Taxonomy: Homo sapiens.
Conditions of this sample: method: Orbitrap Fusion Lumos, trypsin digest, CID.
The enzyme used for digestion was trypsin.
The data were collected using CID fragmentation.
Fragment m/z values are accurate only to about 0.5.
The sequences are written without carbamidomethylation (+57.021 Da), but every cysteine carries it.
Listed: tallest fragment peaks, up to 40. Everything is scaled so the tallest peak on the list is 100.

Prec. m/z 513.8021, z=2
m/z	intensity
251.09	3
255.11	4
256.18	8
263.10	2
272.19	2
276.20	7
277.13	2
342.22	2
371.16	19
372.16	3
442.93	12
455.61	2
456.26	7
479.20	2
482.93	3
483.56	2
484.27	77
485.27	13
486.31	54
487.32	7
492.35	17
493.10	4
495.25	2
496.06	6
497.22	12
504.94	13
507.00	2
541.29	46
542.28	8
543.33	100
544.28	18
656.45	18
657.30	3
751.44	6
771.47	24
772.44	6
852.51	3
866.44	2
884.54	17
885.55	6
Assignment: (carb)-VLDLGPITR
Certainty: 0.90
PTMs: carbamylation on the N-terminus | Precursor mass error: +2.6 ppm | Intensity explained: 87% | Cleavages seen: 7 of 8 | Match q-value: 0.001 | Protein's organism: Homo sapiens | Observed mass: 1025.590 Da | Residues the ladder does not order: P6-I7
Labelled peaks: b2 (256.18); y2 (276.20); b3 (371.16); y8²⁺ (442.93); a4 (456.26); b4 (484.27); b4 isotope (485.27); y4 (486.31); y4 isotope (487.32); p-H2O²⁺ (504.94); b5 (541.29); b5 isotope (542.28); y5 (543.33); y5 isotope (544.28); y6 (656.45); y6 isotope (657.30); b7 (751.44); y7 (771.47); y7 isotope (772.44); b8 (852.51); y8 (884.54); y8 isotope (885.55)